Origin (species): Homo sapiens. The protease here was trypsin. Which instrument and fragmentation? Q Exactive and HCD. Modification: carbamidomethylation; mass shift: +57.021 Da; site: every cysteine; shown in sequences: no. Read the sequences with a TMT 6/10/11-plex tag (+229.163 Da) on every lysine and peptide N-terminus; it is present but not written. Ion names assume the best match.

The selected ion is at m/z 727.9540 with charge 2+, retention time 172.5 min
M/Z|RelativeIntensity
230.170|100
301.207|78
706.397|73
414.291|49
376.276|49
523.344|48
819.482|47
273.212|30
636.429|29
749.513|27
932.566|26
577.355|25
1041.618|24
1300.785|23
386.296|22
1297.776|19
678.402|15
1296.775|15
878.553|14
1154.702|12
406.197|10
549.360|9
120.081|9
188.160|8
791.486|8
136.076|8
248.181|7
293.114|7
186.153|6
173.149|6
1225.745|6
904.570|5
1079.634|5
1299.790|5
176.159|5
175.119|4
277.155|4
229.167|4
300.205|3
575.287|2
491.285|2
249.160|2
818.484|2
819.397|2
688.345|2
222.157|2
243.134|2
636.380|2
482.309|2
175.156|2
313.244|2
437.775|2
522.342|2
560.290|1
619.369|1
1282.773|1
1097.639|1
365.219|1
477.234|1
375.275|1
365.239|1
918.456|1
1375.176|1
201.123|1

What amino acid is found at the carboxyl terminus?
K = lysine.

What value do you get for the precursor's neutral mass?
1453.893 Da, calculated as (m/z − 1.00728) × 2.

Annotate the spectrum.
mz,ion
230.170,intact tag
301.207,b1
706.397,b4
414.291,b2
376.276,y1
523.344,y2
819.482,b5
273.212,a1
636.429,y3
749.513,y4
932.566,b6
577.355,b3
1041.618,y6
386.296,a2
678.402,a4
878.553,y5
1154.702,y7
406.197,int IYE
549.360,a3
120.081,immonium F
791.486,a5
136.076,immonium Y
293.114,int YE
904.570,a6
1079.634,b7
277.155,int IY
249.160,int IY-CO
243.134,int EL

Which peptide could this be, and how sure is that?
AIYELLFK, probability 99%

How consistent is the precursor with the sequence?
theoretical_mz=727.9548; error=-1.1 ppm.